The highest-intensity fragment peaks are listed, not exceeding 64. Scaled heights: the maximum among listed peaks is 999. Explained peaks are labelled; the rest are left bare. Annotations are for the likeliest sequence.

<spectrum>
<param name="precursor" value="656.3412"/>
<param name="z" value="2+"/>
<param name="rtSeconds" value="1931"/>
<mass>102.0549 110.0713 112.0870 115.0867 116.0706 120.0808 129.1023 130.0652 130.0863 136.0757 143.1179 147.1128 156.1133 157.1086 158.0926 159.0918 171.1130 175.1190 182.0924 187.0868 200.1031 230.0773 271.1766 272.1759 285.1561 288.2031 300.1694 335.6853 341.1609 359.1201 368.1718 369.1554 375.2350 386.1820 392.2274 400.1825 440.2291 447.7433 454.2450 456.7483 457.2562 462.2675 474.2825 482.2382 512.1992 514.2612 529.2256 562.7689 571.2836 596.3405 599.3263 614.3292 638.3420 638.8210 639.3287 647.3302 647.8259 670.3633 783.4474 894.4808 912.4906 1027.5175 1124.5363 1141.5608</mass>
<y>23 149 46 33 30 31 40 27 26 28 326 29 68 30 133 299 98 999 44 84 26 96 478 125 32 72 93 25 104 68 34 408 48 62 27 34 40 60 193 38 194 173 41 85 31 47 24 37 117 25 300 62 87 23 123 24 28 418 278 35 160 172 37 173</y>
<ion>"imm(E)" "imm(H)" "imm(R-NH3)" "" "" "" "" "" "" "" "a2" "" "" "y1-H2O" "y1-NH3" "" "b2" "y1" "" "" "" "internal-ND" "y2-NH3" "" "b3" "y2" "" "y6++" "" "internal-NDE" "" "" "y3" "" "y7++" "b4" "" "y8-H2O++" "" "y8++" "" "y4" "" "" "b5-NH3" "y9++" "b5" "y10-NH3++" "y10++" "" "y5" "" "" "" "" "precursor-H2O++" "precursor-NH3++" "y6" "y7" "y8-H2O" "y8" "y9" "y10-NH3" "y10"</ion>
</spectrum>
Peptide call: GLNDELAHSSIR (90%)
Formula: C54H90N18O20; Theoretical neutral mass: 1310.6579 Da; Precursor error: +7.6 ppm; Matched intensity: 66%; Bond coverage: 10 of 11; Precursor neutral mass: 1310.668 Da; Specificity: one end was not made by the enzyme

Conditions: Proteins were proteolysed with trypsin. Fragmentation was carried out by HCD.